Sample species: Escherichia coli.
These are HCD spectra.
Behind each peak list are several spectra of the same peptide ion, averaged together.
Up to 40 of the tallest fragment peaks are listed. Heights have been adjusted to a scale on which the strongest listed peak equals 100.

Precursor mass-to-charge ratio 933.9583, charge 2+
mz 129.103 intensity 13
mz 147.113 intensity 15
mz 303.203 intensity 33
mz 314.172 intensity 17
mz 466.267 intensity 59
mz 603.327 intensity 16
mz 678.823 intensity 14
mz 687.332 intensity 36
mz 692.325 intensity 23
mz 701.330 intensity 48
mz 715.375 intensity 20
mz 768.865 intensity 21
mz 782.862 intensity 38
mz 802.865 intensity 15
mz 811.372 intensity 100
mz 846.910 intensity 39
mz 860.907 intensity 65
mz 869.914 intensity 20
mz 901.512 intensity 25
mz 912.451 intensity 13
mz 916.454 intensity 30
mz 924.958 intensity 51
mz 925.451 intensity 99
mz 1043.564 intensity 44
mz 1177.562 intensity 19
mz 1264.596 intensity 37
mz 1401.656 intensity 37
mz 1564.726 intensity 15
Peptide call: RITNTEGGSFNSHYGVK
ID confidence: 99%
Other candidates: none in contention
PTMs: none
Backbone bonds with an ion: 8 of 16
Protein match: Metalloprotease PmbA (pmbA, P0AFK0)
Taxon: Escherichia coli
Stretches of unproven order: R1-E6, G7-S9, F10-N11
Peak labels: 811.37 = b15++, 925.45 = precursor-NH3++, 860.91 = b16++, 466.27 = y4+, 924.96 = precursor-H2O++, 701.33 = b13++, 846.91 = y16-H2O++, 782.86 = b14++, 1401.66 = b13+, 1264.60 = b12+, 303.20 = y3+, 916.45 = b9+, 692.33 = b13-H2O++, 715.38 = b6+, 1177.56 = b11+, 603.33 = y5+, 1564.73 = b14+, 802.87 = b15-NH3++, 147.11 = y1+, 129.10 = y1-H2O+